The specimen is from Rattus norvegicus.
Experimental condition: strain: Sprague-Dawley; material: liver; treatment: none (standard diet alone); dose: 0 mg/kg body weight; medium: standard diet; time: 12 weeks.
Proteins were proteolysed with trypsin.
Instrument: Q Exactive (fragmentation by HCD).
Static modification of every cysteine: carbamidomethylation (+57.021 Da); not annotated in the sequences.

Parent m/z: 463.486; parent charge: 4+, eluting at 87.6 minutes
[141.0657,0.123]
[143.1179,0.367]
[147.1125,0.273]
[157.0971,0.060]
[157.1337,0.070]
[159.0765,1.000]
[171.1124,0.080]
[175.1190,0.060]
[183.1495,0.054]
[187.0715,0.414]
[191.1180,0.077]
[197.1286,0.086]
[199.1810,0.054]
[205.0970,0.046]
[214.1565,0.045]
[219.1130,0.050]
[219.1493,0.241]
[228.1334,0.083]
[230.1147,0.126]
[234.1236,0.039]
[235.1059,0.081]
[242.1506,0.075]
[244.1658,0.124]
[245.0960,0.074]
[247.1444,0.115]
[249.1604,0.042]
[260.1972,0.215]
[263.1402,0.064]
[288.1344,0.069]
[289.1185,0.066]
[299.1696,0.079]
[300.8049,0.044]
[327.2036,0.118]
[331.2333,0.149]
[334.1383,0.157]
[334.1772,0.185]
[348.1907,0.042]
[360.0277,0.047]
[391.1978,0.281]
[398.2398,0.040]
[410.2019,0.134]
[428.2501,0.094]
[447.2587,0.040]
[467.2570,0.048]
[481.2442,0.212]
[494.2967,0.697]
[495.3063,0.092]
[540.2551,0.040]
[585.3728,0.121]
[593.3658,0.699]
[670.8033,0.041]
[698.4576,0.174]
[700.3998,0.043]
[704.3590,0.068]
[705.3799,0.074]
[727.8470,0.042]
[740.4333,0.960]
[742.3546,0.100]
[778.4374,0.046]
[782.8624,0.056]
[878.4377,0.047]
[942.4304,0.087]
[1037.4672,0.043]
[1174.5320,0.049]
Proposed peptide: VGLQINFHGDELHPM[Oxidation]K (90%)
Mods: oxidation on M15 | Calculated monoisotopic mass: 1849.9145 Da | Cleavages seen: 7 of 15 | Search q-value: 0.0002
Peak annotations: 494.2967 (b5-NH3), 391.1978 (y3), 147.1125 (y1), 327.2036 (y3-CH4SO), 942.4304 (y8), 157.0971 (b2), 782.8624 (y13-NH3 2+), 878.4377 (y8-CH4SO), 670.8033 (y11 2+), 398.2398 (b4), 540.2551 (y9 2+)